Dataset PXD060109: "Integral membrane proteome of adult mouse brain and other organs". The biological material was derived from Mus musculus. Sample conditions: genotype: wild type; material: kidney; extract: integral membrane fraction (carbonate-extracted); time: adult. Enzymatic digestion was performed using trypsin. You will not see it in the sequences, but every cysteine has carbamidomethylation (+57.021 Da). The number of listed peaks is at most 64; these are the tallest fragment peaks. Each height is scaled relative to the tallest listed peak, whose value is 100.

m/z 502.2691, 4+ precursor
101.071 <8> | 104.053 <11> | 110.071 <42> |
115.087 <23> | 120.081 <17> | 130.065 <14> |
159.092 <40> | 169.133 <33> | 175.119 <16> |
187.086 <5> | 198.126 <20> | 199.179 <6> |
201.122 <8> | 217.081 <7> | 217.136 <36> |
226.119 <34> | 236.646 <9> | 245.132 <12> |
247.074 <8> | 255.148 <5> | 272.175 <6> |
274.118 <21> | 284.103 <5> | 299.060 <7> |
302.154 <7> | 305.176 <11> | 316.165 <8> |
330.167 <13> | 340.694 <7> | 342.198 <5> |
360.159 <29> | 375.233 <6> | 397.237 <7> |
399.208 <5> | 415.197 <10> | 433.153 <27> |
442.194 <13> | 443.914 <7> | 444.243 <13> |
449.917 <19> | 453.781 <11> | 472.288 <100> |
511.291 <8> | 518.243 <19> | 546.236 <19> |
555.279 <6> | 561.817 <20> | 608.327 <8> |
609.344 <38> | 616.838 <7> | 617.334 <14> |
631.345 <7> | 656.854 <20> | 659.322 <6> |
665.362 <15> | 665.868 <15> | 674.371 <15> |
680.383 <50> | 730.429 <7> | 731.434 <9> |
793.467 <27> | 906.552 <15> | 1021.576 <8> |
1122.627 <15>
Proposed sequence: IMDWLPQTDLLAHPSIR
Reliability: 99%
Not ruled out: none
Modifications: none
Molecular formula: C91H144N24O25S
Mass error: +0.9 ppm
Explained intensity: 75%
Backbone bonds with an ion: 13 of 16
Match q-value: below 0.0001
Protein match: UDP-glucuronosyltransferase 3A2 (Ugt3a2, Q8JZZ0)
Residues: 348-364
Order not shown by the fragments: I1-M2, P6-Q7, S15-I16
Explained peaks: 101.071 Q immonium, 104.053 M immonium, 110.071 H immonium, 159.092 W immonium, 175.119 y1, 201.122 int(SI), 217.081 int(TD), 217.136 a2, 226.119 int(PQ), 236.646 y4++, 245.132 b2, 247.074 int(MD), 305.176 y5++, 330.167 int(TDL), 340.694 y6++, 360.159 b3, 375.233 y3, 397.237 y7++, 415.197 int(DWL), 433.153 int(MDW), 442.194 int(PQTD), 449.917 y12+++, 453.781 y8++, 472.288 y4, 511.291 y9++, 518.243 a4, 546.236 b4, 555.279 int(PQTDL), 561.817 y10++, 609.344 y5, 616.838 y11-H2O++, 617.334 y11-NH3++, 659.322 b5, 665.362 y12-H2O++, 665.868 y12-H2O++ M+1, 674.371 y12++, 680.383 y6, 793.467 y7, 906.552 y8, 1021.576 y9, 1122.627 y10